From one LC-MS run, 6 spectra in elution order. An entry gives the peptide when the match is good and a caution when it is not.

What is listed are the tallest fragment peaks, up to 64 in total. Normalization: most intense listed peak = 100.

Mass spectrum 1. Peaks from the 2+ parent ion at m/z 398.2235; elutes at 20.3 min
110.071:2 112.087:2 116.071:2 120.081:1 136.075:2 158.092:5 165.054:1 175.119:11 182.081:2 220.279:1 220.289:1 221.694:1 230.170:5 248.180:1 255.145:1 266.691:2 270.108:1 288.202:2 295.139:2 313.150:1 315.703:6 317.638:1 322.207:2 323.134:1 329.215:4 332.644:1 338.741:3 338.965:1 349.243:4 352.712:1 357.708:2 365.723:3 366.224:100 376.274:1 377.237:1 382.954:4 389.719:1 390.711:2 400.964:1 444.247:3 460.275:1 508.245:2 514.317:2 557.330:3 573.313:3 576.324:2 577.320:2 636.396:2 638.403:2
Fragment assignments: nothing assigned
Candidate sequences: unidentified

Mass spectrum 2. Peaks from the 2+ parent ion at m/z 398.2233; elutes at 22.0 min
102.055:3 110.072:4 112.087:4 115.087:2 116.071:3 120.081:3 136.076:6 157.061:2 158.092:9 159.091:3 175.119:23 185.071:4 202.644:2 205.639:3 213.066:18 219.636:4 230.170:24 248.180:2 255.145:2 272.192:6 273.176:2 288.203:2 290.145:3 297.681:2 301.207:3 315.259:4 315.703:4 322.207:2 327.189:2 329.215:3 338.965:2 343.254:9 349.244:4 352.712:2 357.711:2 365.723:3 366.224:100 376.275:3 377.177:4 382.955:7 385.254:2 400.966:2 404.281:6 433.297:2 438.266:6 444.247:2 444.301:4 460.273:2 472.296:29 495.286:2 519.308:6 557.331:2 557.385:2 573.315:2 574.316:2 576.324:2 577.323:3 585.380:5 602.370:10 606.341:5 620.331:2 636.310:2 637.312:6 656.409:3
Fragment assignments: nothing assigned
Candidate sequences: none found

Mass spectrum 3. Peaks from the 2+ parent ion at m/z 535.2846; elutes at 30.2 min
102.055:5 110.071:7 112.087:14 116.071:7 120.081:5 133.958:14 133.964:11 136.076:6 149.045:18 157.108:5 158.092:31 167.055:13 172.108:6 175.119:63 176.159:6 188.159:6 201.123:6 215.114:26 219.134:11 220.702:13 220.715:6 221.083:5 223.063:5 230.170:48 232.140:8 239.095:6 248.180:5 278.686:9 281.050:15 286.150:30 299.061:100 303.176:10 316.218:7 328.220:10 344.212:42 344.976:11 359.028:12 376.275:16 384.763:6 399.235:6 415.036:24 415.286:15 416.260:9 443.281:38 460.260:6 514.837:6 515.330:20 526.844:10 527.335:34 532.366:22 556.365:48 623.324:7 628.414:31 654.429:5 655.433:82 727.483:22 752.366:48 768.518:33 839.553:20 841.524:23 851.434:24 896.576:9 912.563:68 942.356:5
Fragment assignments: 219.134 y2 +LS, 460.260 b2 +(tmt)-ET, 623.324 b3 +Y, 752.366 b4 +E, 851.434 b5 +V, 201.123 y2-H2O, 102.055 Imm-E, 136.076 Imm-Y, 230.170 cleaved tag
Candidate sequences:
  (tmt)-ETYEVLS (prob. 0.35)
Further peaks fit a co-eluting peptide: (tmt)-NVIVIAGR [z=2] - 175.119 y1, 232.140 y2, 303.176 y3, 416.260 y4, 443.281 b2, 515.330 y5, 556.365 b3, 628.414 y6, 655.433 b4, 727.483 y7, 768.518 b5, 839.553 b6, 896.576 b7

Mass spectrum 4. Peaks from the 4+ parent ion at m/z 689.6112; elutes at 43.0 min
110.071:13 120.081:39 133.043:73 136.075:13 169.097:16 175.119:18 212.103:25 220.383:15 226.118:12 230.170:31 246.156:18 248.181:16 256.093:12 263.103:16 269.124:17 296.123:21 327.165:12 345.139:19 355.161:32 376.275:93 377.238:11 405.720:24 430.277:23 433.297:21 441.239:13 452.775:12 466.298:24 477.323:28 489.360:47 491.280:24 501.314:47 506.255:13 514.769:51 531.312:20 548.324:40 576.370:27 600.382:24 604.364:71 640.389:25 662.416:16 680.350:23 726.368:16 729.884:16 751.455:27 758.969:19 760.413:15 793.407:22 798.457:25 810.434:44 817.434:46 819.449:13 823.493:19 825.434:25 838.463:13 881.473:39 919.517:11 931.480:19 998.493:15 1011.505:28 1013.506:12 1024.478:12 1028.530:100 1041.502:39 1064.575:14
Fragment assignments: nothing assigned
Candidate sequences: unknown

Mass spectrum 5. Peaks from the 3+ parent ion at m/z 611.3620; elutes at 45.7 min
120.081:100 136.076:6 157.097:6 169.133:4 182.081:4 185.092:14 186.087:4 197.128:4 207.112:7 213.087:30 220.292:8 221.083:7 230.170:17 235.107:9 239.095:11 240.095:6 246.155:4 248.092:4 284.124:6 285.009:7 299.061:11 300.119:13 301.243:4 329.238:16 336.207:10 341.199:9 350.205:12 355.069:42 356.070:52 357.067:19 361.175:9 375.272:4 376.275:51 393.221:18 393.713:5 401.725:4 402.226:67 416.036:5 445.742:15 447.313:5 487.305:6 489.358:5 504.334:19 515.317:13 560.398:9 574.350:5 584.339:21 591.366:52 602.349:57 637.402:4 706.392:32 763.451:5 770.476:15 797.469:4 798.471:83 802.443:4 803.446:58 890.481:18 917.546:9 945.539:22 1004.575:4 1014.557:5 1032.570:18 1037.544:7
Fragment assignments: 376.275 y1 +K(tmt), 489.358 y2 +L, 560.398 y3 +A, 890.481 b6, 120.081 Imm-F, 230.170 cleaved tag
Candidate sequences:
  (tmt)-SLFQANPDAVALK(tmt) (prob. 0.40)
Further peaks fit a co-eluting peptide: (tmt)-VWSPVFSPDSQK(tmt) [z=3] - 504.334 y2, 515.317 b2, 591.366 y3, 602.349 b3, 706.392 y4, 798.471 b5, 803.446 y5, 945.539 b6, 1032.570 b7, 1037.544 y7

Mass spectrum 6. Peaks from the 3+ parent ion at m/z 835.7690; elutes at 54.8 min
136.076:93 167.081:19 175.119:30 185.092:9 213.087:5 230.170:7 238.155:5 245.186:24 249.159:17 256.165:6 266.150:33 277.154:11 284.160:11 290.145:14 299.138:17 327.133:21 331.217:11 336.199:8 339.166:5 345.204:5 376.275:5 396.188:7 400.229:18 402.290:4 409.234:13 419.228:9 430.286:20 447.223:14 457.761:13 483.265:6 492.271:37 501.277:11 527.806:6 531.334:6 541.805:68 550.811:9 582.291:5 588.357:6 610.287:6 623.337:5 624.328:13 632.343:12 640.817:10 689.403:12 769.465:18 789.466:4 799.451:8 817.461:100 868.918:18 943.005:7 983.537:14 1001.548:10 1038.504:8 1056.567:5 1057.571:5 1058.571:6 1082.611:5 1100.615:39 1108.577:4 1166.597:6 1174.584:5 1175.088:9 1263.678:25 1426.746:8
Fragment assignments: nothing assigned
Candidate sequences: unassigned

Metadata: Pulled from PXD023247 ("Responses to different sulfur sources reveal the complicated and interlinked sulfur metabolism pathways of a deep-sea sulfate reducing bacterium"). The analysed material came from Oceanidesulfovibrio marinus. Sample details: run type: fraction series; strain: CS1; material: cells. Proteins were cut into peptides with trypsin. The instrument was Q Exactive Plus, and the fragmentation method was HCD.